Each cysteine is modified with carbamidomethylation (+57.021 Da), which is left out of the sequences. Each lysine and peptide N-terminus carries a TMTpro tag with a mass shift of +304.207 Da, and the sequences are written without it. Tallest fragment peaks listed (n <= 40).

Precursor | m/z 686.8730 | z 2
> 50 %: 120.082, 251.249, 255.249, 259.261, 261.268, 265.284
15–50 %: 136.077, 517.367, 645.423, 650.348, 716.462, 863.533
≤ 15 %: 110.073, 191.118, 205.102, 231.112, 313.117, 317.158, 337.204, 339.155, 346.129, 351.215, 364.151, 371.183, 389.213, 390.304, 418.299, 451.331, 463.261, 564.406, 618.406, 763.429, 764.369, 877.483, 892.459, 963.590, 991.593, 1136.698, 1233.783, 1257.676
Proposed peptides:
* LVQAFQFTD (prob. 0.99)
Elemental formula: C58[13C]7H98N12[15N]2O18 | Precursor mass error: -3.2 ppm | Intensity explained: 37% | Bonds covered: 6 of 8 | Observed mass: 1371.731 Da | Cleavage: one end was not made by the enzyme | Stretches of unproven order: F7-D9
Explained peaks: 120.082 (imm(F)) | 364.151 (y3-H2O+) | 390.304 (a1+) | 418.299 (b1+) | 517.367 (b2+) | 645.423 (b3+) | 716.462 (b4+) | 863.533 (b5+) | 963.590 (a6+) | 991.593 (b6+)

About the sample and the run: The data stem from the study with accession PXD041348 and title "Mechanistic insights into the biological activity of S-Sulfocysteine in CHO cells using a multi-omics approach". The sample was obtained from Cricetulus griseus. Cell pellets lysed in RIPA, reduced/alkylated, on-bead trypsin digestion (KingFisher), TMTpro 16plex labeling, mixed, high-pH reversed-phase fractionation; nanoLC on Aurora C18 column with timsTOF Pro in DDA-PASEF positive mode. Sample conditions: run type: fraction series; strain: CHO-K1 GS; material: cells; extract: tryptic peptides, high pH reversed-phase fraction; fraction: fraction 3. Proteolytic enzyme: trypsin. Source instrument: timsTOF Pro.